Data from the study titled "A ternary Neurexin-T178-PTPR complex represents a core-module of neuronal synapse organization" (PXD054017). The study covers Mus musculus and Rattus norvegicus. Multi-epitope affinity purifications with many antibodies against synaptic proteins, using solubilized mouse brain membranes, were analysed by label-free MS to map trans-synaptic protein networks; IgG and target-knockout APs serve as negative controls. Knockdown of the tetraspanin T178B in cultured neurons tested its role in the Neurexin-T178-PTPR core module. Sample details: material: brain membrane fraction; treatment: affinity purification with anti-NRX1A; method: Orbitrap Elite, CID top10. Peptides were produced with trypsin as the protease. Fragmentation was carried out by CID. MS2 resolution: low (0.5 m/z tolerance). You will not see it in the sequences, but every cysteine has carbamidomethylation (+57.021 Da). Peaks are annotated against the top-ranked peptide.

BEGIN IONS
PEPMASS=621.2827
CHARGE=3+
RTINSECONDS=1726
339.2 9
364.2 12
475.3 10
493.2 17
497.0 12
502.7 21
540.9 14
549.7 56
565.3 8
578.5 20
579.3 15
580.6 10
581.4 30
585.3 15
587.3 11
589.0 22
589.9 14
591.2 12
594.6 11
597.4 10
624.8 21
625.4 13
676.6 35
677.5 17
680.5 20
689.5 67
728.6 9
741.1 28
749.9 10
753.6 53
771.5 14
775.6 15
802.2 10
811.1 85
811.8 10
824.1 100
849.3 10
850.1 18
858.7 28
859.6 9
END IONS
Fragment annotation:
- y3, 364.2
- y4, 493.2
- y10 2+, 624.8
- y11 2+, 689.5
- y12 2+, 753.6
- y13 2+, 811.1
- b9 2+, 549.7
- b12 2+, 749.9
- y5-NH3, 591.2
- b3-H2O, 339.2
- b11-H2O 2+, 676.6
- b9-H2O 2+ or y13 3+, 540.9
- b14 2+ or y14-H2O 2+, 858.7
Sequence: QLDKEASYYRDECGK 0.99
Mods: only the fixed ones
Theoretical neutral mass: 1860.8312 Da
Mass error: -2.7 ppm
Share of listed intensity explained: 46%
Bond coverage: 7 of 14
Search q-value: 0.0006